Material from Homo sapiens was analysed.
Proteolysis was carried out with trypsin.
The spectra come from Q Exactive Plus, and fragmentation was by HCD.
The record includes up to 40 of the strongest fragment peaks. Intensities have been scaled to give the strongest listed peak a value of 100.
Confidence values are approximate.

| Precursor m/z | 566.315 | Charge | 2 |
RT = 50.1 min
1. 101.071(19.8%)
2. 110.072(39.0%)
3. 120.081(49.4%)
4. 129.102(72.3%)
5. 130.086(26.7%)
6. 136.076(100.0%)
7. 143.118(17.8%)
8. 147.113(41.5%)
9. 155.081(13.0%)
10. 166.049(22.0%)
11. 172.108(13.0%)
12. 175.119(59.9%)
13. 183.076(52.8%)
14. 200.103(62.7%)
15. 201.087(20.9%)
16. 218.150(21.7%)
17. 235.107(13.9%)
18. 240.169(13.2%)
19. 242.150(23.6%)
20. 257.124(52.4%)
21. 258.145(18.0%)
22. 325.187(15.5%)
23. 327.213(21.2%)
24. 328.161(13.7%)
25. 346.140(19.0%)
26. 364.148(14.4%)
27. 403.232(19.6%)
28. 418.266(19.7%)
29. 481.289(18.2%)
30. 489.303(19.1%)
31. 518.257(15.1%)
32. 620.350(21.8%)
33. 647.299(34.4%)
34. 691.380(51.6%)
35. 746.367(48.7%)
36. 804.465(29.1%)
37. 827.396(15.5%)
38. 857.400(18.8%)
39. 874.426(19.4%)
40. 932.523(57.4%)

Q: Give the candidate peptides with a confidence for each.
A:
1. AQGAIAMASIAK (firm)

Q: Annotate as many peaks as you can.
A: 101.071: immonium Q, 129.102: y1-H2O, 130.086: y1-NH3, 147.113: y1, 172.108: a2, 183.076: b2-NH3, 200.103: b2, 218.150: y2, 242.150: internal GAI, 257.124: b3, 328.161: b4, 418.266: y4, 489.303: y5, 691.380: y7, 804.465: y8, 932.523: y10

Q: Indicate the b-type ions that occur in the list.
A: b2, b3 and b4.

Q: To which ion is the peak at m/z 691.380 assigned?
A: m/z 691.380 represents y7, namely the last 7 residues (AMASIAK), charge 1+.

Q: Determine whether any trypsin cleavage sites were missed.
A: Count: 0.

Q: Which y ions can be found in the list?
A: y1, y2, y4, y5, y7, y8 and y10.